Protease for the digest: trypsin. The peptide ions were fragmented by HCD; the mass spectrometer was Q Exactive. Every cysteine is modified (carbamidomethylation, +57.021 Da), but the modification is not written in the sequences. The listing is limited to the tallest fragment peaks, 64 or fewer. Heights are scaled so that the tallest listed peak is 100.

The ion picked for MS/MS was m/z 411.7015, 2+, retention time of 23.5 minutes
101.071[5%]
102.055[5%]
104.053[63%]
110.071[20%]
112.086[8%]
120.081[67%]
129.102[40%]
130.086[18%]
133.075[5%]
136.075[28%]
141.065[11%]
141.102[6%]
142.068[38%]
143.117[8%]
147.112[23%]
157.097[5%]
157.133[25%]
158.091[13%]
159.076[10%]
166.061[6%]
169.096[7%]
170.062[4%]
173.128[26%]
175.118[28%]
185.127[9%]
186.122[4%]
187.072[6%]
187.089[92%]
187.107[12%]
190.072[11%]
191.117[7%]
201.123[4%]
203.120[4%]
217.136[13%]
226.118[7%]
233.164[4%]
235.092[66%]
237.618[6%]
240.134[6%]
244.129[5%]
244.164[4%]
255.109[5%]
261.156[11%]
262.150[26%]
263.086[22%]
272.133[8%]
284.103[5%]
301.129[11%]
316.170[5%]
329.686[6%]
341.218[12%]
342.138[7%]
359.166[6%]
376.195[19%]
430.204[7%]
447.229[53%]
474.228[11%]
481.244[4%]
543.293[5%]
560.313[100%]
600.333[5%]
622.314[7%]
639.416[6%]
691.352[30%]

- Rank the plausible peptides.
  1. MMLASNR (prob. 98%)

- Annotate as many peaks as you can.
  560.313 y5 | 235.092 a2 | 104.053 immonium M | 447.229 y4 | 691.352 y6 | 175.118 y1 | 263.086 b2 | 376.195 y3 | 158.091 y1-NH3 | 112.086 immonium R-NH3 | 272.133 y2-NH3 | 430.204 y4-NH3 | 359.166 y3-NH3 | 316.170 internal MLA

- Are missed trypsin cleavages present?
  None present.

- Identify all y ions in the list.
  y1, y3, y4, y5 and y6.

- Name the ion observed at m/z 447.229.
  The m/z 447.229 peak is y4, meaning the last 4 residues (ASNR), charge 1+.